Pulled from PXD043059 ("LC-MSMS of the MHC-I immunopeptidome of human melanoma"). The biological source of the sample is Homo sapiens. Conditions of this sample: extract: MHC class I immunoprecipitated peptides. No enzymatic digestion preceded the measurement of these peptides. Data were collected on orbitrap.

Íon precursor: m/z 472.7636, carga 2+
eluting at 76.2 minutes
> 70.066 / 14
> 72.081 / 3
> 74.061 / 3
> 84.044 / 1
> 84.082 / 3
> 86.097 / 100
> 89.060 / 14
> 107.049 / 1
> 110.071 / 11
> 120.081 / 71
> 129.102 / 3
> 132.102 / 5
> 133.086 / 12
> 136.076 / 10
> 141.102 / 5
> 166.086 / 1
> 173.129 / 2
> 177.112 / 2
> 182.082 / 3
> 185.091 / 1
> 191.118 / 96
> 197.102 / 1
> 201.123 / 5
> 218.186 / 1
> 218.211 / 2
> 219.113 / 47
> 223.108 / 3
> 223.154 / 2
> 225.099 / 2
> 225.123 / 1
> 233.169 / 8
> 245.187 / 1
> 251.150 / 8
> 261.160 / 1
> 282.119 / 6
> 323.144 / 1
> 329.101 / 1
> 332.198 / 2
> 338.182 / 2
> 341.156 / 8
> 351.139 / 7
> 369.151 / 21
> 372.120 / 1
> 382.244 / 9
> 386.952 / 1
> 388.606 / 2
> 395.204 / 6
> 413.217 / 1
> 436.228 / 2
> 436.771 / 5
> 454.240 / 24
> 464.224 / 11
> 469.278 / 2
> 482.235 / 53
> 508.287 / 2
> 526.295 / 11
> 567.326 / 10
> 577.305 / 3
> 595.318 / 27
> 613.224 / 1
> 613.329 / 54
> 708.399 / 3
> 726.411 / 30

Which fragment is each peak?
y1	132.10
y2	245.19
y3	382.24
y4	469.28
y5	526.30
y6	613.33
y7	726.41
b2	219.11
b3	332.20
y5-H2O	508.29
y6-H2O	595.32
y7-H2O	708.40
a2	191.12
IS-CO internal	173.13
SH-CO internal	197.10
IS internal	201.12
HL-CO internal	223.15
SH internal	225.10
HL internal	251.15
FI internal	261.16
GSH internal	282.12
SHL internal	338.18
SGSH internal	369.15
GSHL internal	395.20
immonium L/I	86.10
immonium H	110.07
immonium F	120.08

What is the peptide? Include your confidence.
1. AFISGSHLI (0.99)